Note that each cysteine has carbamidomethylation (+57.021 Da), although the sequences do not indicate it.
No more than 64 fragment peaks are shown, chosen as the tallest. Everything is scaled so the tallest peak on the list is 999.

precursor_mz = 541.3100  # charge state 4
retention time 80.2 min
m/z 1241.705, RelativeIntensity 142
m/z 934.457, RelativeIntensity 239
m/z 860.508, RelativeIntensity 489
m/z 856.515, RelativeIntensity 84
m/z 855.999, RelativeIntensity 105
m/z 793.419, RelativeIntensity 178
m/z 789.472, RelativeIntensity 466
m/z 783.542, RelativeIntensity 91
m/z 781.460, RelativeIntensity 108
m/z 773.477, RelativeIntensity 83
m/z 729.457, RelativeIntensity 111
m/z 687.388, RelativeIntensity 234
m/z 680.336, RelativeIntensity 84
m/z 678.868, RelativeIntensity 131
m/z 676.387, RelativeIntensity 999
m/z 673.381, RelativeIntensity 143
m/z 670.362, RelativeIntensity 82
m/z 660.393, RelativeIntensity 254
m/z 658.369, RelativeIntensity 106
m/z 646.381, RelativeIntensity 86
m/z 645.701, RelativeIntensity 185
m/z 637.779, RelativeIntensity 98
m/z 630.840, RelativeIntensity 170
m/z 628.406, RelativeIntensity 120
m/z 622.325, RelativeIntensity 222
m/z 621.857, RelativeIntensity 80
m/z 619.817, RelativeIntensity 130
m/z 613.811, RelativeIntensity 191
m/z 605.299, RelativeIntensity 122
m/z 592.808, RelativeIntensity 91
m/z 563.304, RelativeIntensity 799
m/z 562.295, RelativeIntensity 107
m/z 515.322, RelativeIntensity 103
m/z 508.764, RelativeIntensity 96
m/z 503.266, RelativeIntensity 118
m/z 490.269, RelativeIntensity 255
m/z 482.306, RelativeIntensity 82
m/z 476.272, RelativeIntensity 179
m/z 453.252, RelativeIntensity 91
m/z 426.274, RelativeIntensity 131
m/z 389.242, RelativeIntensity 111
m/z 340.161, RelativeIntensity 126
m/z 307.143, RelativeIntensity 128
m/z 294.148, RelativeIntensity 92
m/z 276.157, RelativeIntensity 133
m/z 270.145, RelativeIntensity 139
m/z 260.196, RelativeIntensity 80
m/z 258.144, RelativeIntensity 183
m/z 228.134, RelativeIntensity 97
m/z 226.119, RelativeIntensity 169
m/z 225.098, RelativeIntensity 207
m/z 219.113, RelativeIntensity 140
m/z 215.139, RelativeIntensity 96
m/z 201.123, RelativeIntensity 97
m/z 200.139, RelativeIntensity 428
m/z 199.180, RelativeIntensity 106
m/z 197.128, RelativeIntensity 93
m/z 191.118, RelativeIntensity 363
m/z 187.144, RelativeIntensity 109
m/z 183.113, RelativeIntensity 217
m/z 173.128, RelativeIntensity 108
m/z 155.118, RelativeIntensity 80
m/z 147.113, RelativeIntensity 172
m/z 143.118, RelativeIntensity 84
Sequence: NISHLDLKPQNILLSSLEK
Est. probability: 99%
PTMs: none
Molecular formula: C96H164N26O30
Monoisotopic mass: 2161.2107 Da
Error: +0.1 ppm
Share of listed intensity explained: 53%
Cleavages seen: 13 of 18
Protein: Serine/threonine-protein kinase ULK3 (ULK3, Q6PHR2)
Precursor neutral mass: 2161.211 Da
Stretches of unproven order: N1-I2, S3-H4, L5-D6, P9-N11
Peak labels:
y1 +K: 147.11
y2 +E: 276.16
y3 +L: 389.24
y4 +S: 476.27
y5 +S: 563.30
y6 +L: 676.39
y7 +L: 789.47
y11: 1241.71
y15^2+: 856.00
y17^3+ +SH: 645.70
b2 +NI: 228.13
b6: 680.34
b7 +L: 793.42
b11^2+: 630.84
b12^2+ +I: 687.39
y2-H2O: 258.14
b11-NH3^2+: 622.33
b12-NH3^2+: 678.87
a2: 200.14
int(IS-CO): 173.13
int(IS-H2O): 183.11
int(IS): 201.12
int(SH): 225.10
int(PQ): 226.12
int(PQN): 340.16

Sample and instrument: Source organism: Homo sapiens. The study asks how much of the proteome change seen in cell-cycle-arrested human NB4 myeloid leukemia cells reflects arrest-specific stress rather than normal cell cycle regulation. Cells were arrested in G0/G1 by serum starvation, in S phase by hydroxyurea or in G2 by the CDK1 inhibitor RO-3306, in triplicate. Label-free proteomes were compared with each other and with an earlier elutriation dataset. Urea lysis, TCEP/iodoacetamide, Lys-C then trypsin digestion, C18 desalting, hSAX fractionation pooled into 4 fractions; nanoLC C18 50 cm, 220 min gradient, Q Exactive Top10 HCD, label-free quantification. Experimental condition: strain: NB4; material: cells; medium: RPMI-1640; method: label-free nanoLC-MS/MS, Q Exactive, Top10 HCD. Peptides were generated by digestion with trypsin. Spectra were acquired by HCD fragmentation.